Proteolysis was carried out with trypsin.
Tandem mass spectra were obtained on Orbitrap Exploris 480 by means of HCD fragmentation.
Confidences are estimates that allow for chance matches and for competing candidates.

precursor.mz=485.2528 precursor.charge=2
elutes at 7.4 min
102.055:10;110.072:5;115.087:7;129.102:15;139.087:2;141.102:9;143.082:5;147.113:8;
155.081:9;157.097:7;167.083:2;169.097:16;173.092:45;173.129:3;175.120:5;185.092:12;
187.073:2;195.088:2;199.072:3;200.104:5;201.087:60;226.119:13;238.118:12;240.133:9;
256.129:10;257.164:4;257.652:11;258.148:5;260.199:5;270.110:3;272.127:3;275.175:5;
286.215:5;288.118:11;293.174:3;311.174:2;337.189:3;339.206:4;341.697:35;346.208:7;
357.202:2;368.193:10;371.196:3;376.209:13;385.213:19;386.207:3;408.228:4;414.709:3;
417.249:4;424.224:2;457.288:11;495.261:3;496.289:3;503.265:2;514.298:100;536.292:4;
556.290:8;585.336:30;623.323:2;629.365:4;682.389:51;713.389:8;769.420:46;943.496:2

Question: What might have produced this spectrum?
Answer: AESPAPAAQK
Confidence: very strong

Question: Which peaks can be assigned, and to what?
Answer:
102.055	imm. E
115.087	AA-CO internal
129.102	y1-H2O
141.102	PA-CO internal
143.082	AA internal
147.113	y1
157.097	SP-CO internal
167.083	SP-H2O internal
169.097	PA internal
173.092	a2
185.092	SP internal
200.104	AQ internal
201.087	b2
238.118	SPA-H2O internal
240.133	APA internal
256.129	SPA internal
257.652	y5++
270.110	b3-H2O
288.118	b3
293.174	y6++
311.174	APAA internal
337.189	PAPA internal
341.697	y7++
346.208	y3
368.193	PAAQ internal
376.209	y8-H2O++
385.213	y8++
417.249	y4
514.298	y5
585.336	y6
682.389	y7
769.420	y8